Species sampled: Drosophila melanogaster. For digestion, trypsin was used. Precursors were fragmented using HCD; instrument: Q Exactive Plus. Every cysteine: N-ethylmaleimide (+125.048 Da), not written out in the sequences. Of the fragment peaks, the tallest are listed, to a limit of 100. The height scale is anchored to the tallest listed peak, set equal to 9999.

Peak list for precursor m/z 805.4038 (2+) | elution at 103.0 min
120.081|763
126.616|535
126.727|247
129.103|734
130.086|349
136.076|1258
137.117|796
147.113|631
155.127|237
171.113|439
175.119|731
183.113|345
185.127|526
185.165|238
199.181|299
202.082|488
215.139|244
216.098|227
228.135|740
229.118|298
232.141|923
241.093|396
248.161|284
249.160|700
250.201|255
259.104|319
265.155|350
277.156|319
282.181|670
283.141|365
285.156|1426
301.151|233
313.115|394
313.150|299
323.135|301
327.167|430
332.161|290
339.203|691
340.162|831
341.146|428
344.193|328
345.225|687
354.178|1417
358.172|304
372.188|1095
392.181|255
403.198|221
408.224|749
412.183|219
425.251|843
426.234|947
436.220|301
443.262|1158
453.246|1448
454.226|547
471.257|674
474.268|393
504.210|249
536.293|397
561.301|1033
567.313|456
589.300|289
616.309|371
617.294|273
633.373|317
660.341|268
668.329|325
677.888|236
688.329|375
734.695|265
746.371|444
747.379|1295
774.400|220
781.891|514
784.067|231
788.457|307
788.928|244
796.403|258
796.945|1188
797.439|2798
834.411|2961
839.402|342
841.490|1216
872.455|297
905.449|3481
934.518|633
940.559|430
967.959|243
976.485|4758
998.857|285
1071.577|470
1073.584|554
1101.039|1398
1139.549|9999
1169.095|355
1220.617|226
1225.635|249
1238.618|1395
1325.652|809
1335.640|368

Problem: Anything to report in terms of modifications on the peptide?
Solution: None to report.

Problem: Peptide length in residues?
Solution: Peptide length = 15 residues.

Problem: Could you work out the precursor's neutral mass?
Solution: 1608.793 Da, from (m/z − 1.00728) × 2.

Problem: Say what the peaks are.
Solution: {"y1 +R": 175.119, "y2 +G": 232.141, "y3 +L": 345.225, "y4 +E": 474.268, "y5 +S": 561.301, "y6 +W": 747.379, "y7 +S": 834.411, "y8 +A": 905.449, "y9 +A": 976.485, "y10 +Y": 1139.549, "y11 +V": 1238.618, "y12 +S": 1325.652, "b2 +LG": 171.113, "b3 +N": 285.156, "b4 +S": 372.188, "b5 +V": 471.257, "y11-H2O": 1220.617, "b4-H2O": 354.178, "b5-H2O": 453.246, "b5-NH3": 454.226, "b6-H2O": 616.309, "b6-NH3": 617.294, "b7-NH3": 688.329, "a4": 344.193, "a5": 443.262, "precursor-H2O(2+)": 796.403, "int. NS": 202.082, "int. GNS-H2O": 241.093, "int. GNS": 259.104, "int. NSV-H2O": 283.141, "int. NSV": 301.151, "int. GNSV": 358.172, "imm Y": 136.076}

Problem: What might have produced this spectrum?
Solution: LGNSVYAASWSELGR (0.99)
Probable co-eluting peptide: YLDM[Oxidation]GDISEQLALK, 2+, precursor 806.40. Ions: y1 147.113, b2 277.156, b3 392.181, y7 788.457, y10 1073.584, y12 1335.640